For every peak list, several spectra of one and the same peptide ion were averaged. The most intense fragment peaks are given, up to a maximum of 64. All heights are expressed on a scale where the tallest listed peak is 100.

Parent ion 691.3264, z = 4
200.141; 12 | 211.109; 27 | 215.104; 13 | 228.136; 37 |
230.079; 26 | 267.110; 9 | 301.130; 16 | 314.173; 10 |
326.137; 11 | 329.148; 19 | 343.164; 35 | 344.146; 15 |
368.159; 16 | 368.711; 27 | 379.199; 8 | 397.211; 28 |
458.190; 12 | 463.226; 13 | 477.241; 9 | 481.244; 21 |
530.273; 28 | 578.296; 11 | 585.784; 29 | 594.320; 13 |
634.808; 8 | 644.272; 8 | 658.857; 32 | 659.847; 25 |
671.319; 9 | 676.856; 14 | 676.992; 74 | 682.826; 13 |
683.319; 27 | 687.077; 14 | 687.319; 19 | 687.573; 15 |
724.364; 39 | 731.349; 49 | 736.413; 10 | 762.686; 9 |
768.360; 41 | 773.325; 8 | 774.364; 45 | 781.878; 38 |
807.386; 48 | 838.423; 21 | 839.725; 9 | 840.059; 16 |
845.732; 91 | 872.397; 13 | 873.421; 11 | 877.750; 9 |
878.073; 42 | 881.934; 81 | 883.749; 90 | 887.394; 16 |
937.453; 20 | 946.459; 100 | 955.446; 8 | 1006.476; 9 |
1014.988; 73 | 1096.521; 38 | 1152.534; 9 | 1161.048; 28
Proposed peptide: LNDVEYHESIDEMKHADRYIER [almost certain]
Theoretical neutral mass: 2761.2766 Da; Intensity explained: 76%; Bonds covered: 15 of 21; Protein: Bacterioferritin (bfr, P0ABD3); Location: 40-61; Taxon: Escherichia coli
Fragment matches:
200.141; 12 "a2" | 211.109; 27 "b2-NH3" | 215.104; 13 "int. DV" | 228.136; 37 "b2" |
230.079; 26 "int. ND" | 267.110; 9 "int. HE" | 301.130; 16 "int. YH" | 314.173; 10 "?" |
326.137; 11 "b3-NH3" | 329.148; 19 "int. NDV" | 343.164; 35 "b3" | 344.146; 15 "int. DVE" |
368.159; 16 "?" | 368.711; 27 "y5^2" | 379.199; 8 "?" | 397.211; 28 "int. MKH" |
458.190; 12 "int. NDVE" | 463.226; 13 "?" | 477.241; 9 "?" | 481.244; 21 "?" |
530.273; 28 "y8^2" | 578.296; 11 "?" | 585.784; 29 "?" | 594.320; 13 "y9^2" |
634.808; 8 "?" | 644.272; 8 "?" | 658.857; 32 "?" | 659.847; 25 "y10^2" |
671.319; 9 "?" | 676.856; 14 "?" | 676.992; 74 "y16^3" | 682.826; 13 "?" |
683.319; 27 "?" | 687.077; 14 "precursor-NH3^4" | 687.319; 19 "precursor-NH3^4 13C" | 687.573; 15 "precursor-NH3^4 13C2" |
724.364; 39 "y11^2" | 731.349; 49 "y17^3" | 736.413; 10 "y5" | 762.686; 9 "?" |
768.360; 41 "?" | 773.325; 8 "?" | 774.364; 45 "y18^3" | 781.878; 38 "y12^2" |
807.386; 48 "y19^3" | 838.423; 21 "y13^2" | 839.725; 9 "?" | 840.059; 16 "?" |
845.732; 91 "y20^3" | 872.397; 13 "?" | 873.421; 11 "y14-NH3^2" | 877.750; 9 "?" |
878.073; 42 "?" | 881.934; 81 "y14^2" | 883.749; 90 "y21^3" | 887.394; 16 "?" |
937.453; 20 "y15-H2O^2" | 946.459; 100 "y15^2" | 955.446; 8 "?" | 1006.476; 9 "y16-NH3^2" |
1014.988; 73 "y16^2" | 1096.521; 38 "y17^2" | 1152.534; 9 "y18-NH3^2" | 1161.048; 28 "y18^2"

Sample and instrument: The sample was taken from Escherichia coli. Fragmentation: HCD.